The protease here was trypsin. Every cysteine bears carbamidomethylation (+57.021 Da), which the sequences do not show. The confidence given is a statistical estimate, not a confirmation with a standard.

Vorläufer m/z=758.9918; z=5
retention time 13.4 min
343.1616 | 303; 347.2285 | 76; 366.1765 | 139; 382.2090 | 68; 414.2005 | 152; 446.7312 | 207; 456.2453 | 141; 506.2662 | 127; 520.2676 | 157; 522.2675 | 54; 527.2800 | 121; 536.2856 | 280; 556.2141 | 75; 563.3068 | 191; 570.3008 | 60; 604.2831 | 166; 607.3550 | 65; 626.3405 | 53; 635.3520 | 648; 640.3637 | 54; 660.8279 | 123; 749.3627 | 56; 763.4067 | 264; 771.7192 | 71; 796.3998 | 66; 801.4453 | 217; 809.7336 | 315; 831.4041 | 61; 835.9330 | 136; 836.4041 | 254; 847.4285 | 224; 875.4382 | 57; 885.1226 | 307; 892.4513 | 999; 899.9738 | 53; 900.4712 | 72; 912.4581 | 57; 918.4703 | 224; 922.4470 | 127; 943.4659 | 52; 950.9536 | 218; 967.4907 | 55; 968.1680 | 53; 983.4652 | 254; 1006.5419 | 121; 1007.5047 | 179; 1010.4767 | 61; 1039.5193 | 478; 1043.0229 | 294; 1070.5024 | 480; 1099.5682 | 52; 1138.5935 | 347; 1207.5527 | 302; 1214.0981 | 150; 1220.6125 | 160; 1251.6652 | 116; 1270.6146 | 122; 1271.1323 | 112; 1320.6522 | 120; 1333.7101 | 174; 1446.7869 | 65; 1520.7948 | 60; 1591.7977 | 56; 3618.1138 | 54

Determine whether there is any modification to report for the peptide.
No, none.

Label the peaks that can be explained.
347.2285 is y3, 563.3068 is y5, 749.3627 is y7, 836.4041 is y8, 983.4652 is y9, 1070.5024 is y10, 1207.5527 is y11, 604.2831 is y11++, 1320.6522 is y12, 660.8279 is y12++, 1591.7977 is y15, 796.3998 is y15++, 922.4470 is y17++, 950.9536 is y18++, 1007.5047 is y19++, 1043.0229 is y20++, 1099.5682 is y21++, 771.7192 is y22+++, 1214.0981 is y23++, 809.7336 is y23+++, 1270.6146 is y24++, 847.4285 is y24+++, 885.1226 is y25+++, 366.1765 is b3, 536.2856 is b5, 635.3520 is b6, 763.4067 is b7, 382.2090 is b7++, 892.4513 is b8, 446.7312 is b8++, 1039.5193 is b9, 520.2676 is b9++, 1138.5935 is b10, 1251.6652 is b11, 626.3405 is b11++, 875.4382 is b8-NH3, 607.3550 is a6, 343.1616 is int IND, 414.2005 is int GVQE, 456.2453 is int IIND

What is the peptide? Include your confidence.
IHDLGVQEFVIINDLALGHDASIIHSFSADSESLK, 0.99

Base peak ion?
The peak at m/z 892.4513 is b8: the first 8 residues (IHDLGVQE), charge 1+.

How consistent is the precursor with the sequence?
Expected m/z 758.9916; deviation +0.3 ppm.